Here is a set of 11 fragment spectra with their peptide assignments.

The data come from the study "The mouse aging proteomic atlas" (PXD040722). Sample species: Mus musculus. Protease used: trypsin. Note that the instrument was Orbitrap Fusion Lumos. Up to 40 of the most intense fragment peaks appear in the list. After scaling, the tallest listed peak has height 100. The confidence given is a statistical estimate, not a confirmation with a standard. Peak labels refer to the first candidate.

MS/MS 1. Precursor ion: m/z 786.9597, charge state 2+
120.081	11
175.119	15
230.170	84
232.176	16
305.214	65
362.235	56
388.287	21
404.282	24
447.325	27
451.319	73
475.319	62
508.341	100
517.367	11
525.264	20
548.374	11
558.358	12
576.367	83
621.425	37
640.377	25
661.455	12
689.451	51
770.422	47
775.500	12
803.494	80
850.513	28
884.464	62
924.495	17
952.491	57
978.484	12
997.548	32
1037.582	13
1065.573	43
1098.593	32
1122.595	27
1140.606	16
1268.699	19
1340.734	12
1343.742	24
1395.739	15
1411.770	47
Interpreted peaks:
- 451.32: y1
- 508.34: y2
- 621.43: y3
- 770.42: y4
- 884.46: y5
- 997.55: y6
- 1098.59: y7
- 362.24: b1
- 475.32: b2
- 576.37: b3
- 689.45: b4
- 803.49: b5
- 952.49: b6
- 1065.57: b7
- 1122.60: b8
- 558.36: b3-H2O
- 447.33: a2
- 548.37: a3
- 661.46: a4
- 775.50: a5
- 924.50: a6
- 1037.58: a7
- 305.21: intact tag
Peptide: [+304.2071]-GLTLNC[+45.9877]LGK[+304.2071] (fairly high, 90%)
Measured neutral mass: 1571.905 Da

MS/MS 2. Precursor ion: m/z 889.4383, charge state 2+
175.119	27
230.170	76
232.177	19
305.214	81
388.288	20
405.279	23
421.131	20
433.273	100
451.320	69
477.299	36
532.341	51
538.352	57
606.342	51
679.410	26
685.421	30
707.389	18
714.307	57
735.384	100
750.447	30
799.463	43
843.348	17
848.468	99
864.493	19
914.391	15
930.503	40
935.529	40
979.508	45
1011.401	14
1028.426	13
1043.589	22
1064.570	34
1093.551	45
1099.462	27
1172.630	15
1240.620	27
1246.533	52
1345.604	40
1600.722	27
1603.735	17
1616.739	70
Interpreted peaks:
- 175.12: y1
- 714.31: y5
- 843.35: y6
- 914.39: y7
- 1028.43: y8
- 1099.46: y9
- 1246.53: y10
- 1345.60: y11
- 433.27: b1
- 532.34: b2
- 679.41: b3
- 750.45: b4
- 864.49: b5
- 935.53: b6
- 1064.57: b7
- 421.13: y3-NH3
- 1011.40: y8-NH3
- 405.28: a1
- 305.21: intact tag
Peptide: [+304.2071]-QVFANAELYNC[+45.9877]R (fairly high, 90%)
Measured neutral mass: 1776.862 Da

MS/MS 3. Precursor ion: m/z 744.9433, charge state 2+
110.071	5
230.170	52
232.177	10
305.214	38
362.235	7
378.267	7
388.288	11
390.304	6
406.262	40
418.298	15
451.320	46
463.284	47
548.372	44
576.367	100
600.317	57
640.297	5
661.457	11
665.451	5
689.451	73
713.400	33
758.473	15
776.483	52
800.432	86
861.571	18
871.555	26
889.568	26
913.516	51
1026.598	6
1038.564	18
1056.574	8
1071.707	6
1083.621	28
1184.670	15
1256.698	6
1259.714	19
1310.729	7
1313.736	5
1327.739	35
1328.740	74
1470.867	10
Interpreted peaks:
- 451.32: y1
- 600.32: y2
- 713.40: y3
- 800.43: y4
- 913.52: y5
- 1026.60: y6
- 1083.62: y7
- 406.26: b1
- 463.28: b2
- 576.37: b3
- 689.45: b4
- 776.48: b5
- 889.57: b6
- 1038.56: b7
- 758.47: b5-H2O
- 871.56: b6-H2O
- 378.27: a1
- 548.37: a3
- 661.46: a4
- 861.57: a6
- 305.21: intact tag
Peptide: [+304.2071]-TGIISLC[+45.9877]K[+304.2071] (fairly high, 90%)
Measured neutral mass: 1487.872 Da

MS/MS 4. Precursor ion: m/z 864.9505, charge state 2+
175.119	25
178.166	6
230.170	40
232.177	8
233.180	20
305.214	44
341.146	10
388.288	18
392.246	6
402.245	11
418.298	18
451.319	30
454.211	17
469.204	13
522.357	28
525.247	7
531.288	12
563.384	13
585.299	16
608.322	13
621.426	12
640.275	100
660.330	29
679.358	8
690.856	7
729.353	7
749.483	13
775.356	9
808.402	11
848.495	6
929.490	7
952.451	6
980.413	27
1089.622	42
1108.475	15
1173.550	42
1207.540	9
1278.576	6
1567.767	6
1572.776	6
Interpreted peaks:
- 451.32: y1
- 522.36: y2
- 621.43: y3
- 749.48: y4
- 1089.62: y7
- 454.21: b1
- 525.25: b2
- 640.28: b3
- 980.41: b6
- 1108.48: b7
- 1207.54: b8
- 1278.58: b9
- 341.15: int(DPQ)
- 469.20: int(PQDQ)
- 305.21: intact tag
Peptide: [+304.2071]-C[+45.9877]ADPQDQVAK[+304.2071] (fairly high, 90%)
Measured neutral mass: 1727.886 Da

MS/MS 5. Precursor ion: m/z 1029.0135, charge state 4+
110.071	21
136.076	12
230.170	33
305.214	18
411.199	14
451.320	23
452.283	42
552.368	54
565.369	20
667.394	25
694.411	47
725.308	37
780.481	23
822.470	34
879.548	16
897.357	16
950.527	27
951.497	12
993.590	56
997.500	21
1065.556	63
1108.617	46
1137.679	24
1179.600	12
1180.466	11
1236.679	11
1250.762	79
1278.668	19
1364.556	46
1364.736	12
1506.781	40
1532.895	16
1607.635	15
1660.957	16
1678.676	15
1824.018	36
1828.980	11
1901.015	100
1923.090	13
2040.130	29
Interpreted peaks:
- 725.31: y6
- 897.36: y8
- 1180.47: y11
- 1364.56: y13
- 1607.64: y15
- 1678.68: y16
- 1137.68: b5
- 1250.76: b6
- 1532.90: b9
- 1660.96: b10
- 1824.02: b11
- 1923.09: b12
- 694.41: b8-NH3++
- 822.47: b10-NH3++
- 411.20: int(PGQQ)
- 110.07: imm. H
- 136.08: imm. Y
- 305.21: intact tag
Peptide: [+304.2071]-ADDK[+304.2071]VLPGQQYVYVLHANEPSPGEGDSNC[+45.9877]VTR (fairly high, 90%)
Measured neutral mass: 4112.025 Da

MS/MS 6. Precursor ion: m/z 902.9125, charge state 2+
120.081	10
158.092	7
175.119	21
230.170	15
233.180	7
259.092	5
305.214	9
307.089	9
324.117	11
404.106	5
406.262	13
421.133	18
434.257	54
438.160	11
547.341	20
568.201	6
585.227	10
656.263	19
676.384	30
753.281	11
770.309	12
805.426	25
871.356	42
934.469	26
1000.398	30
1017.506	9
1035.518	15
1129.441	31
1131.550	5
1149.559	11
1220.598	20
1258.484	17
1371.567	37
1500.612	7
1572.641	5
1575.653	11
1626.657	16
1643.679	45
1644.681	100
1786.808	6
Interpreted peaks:
- 175.12: y1
- 324.12: y2
- 438.16: y3
- 585.23: y4
- 656.26: y5
- 770.31: y6
- 871.36: y7
- 1000.40: y8
- 1129.44: y9
- 1258.48: y10
- 1371.57: y11
- 434.26: b1
- 547.34: b2
- 676.38: b3
- 805.43: b4
- 934.47: b5
- 1035.52: b6
- 1149.56: b7
- 1220.60: b8
- 158.09: y1-NH3
- 307.09: y2-NH3
- 421.13: y3-NH3
- 568.20: y4-NH3
- 753.28: y6-NH3
- 1017.51: b6-H2O
- 1131.55: b7-H2O
- 406.26: a1
- 259.09: int(EE)
- 120.08: imm. F
- 305.21: intact tag
Peptide: [+304.2071]-ELEEETNAFNC[+45.9877]R (fairly high, 90%)
Measured neutral mass: 1803.810 Da

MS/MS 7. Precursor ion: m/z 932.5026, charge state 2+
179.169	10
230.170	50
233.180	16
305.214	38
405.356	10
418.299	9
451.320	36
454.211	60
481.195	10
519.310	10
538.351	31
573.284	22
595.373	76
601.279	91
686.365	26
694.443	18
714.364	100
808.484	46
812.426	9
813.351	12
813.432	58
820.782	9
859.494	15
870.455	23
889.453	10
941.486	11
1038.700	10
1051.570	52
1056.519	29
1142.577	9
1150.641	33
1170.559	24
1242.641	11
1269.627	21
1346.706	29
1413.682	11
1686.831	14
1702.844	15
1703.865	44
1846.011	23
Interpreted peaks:
- 451.32: y1
- 538.35: y2
- 595.37: y3
- 694.44: y4
- 808.48: y5
- 1051.57: y8
- 1150.64: y9
- 454.21: b1
- 601.28: b2
- 714.36: b3
- 813.43: b4
- 870.46: b5
- 941.49: b6
- 1056.52: b7
- 1170.56: b8
- 1269.63: b9
- 1413.68: b11
- 573.28: a2
- 686.37: a3
- 305.21: intact tag
Peptide: [+304.2071]-C[+45.9877]FIVGADNVGSK[+304.2071] (fairly high, 90%)
Measured neutral mass: 1862.991 Da

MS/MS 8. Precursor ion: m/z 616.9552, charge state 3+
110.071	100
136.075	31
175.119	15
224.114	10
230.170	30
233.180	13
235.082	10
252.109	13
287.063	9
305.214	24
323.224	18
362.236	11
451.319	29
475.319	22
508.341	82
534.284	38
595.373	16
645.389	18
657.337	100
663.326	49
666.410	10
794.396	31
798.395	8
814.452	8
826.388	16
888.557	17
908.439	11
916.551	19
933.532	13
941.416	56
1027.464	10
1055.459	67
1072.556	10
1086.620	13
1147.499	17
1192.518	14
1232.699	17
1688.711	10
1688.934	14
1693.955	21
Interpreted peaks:
- 451.32: y1
- 508.34: y2
- 657.34: y3
- 794.40: y4
- 908.44: y5
- 362.24: b1
- 534.28: b3
- 663.33: b4
- 826.39: b5
- 941.42: b6
- 1055.46: b7
- 1192.52: b8
- 798.40: a5
- 1027.46: a7
- 224.11: int(NH-CO)
- 252.11: int(NH)
- 287.06: int(HC[+45.9877])
- 110.07: imm. H
- 136.08: imm. Y
- 305.21: intact tag
Peptide: [+304.2071]-GGDEYDNHC[+45.9877]GK[+304.2071] (fairly high, 90%)
Measured neutral mass: 1847.844 Da

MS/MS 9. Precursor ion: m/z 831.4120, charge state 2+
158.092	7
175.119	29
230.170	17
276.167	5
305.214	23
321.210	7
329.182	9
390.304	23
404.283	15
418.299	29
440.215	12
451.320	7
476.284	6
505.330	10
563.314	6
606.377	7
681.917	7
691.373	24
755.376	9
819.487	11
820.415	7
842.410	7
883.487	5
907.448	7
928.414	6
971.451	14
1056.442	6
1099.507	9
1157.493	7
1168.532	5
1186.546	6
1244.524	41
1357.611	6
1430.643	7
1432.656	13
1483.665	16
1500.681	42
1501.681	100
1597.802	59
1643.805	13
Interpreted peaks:
- 175.12: y1
- 276.17: y2
- 476.28: y4
- 563.31: y5
- 691.37: y6
- 820.42: y7
- 907.45: y8
- 1056.44: y9
- 1157.49: y10
- 1244.52: y11
- 418.30: b1
- 505.33: b2
- 606.38: b3
- 755.38: b4
- 842.41: b5
- 971.45: b6
- 1099.51: b7
- 1186.55: b8
- 158.09: y1-NH3
- 1168.53: b8-H2O
- 390.30: a1
- 329.18: int(QSL)
- 305.21: intact tag
Peptide: [+304.2071]-ISTC[+45.9877]SEQSLSTR (fairly high, 90%)
Measured neutral mass: 1660.809 Da

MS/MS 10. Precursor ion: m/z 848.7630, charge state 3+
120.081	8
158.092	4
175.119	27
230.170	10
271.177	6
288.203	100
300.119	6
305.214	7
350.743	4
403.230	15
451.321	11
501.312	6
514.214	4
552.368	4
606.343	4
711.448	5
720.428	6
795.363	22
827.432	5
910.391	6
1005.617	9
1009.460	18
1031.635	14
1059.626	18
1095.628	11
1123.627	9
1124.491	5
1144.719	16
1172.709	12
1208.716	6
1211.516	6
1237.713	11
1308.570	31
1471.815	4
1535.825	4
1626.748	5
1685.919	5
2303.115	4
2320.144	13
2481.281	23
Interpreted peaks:
- 175.12: y1
- 288.20: y2
- 403.23: y3
- 795.36: y6
- 910.39: y7
- 1009.46: y8
- 1124.49: y9
- 1211.52: y10
- 1308.57: y11
- 1123.63: b7
- 1535.83: b11
- 158.09: y1-NH3
- 271.18: y2-NH3
- 501.31: b2-NH3
- 711.45: b4-NH3
- 1059.63: b7-CH4SO
- 1172.71: b8-CH4SO
- 1471.82: b11-CH4SO
- 1685.92: b13-CH4SO
- 1095.63: a7
- 827.43: precursor-CH4SO+++
- 300.12: int(PSD)
- 514.21: int(PSDVD)
- 120.08: imm. F
- 305.21: intact tag
Peptide: [+304.2071]-GRPITM[+15.9949]FIPSDVDNYDDIR (high, 99%)
Monoisotopic mass: 2543.2651 Da
Precursor error: +0.8 ppm
Measured neutral mass: 2543.267 Da

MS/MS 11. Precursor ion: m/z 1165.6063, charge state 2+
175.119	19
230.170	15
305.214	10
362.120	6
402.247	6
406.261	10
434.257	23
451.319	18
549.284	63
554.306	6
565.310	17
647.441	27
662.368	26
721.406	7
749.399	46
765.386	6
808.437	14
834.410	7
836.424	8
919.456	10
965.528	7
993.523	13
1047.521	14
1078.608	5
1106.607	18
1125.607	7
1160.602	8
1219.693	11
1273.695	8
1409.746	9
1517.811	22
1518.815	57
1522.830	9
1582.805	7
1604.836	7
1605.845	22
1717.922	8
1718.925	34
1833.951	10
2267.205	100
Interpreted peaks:
- 175.12: y1
- 402.25: y3
- 565.31: y4
- 765.39: y6
- 836.42: y7
- 434.26: b1
- 549.28: b2
- 662.37: b3
- 749.40: b4
- 993.52: b6
- 1106.61: b7
- 1219.69: b8
- 1047.52: y9-CH4SO
- 1160.60: y10-CH4SO
- 1273.70: y11-CH4SO
- 1517.81: y13-CH4SO
- 1604.84: y14-CH4SO
- 1717.92: y15-CH4SO
- 406.26: a1
- 721.41: a4
- 965.53: a6
- 1078.61: a7
- 305.21: intact tag
Peptide: [+304.2071]-EDLSPFIIQM[+15.9949]AAEYVQR (high, 99%)
Monoisotopic mass: 2329.1949 Da
Precursor error: +1.4 ppm
Measured neutral mass: 2329.198 Da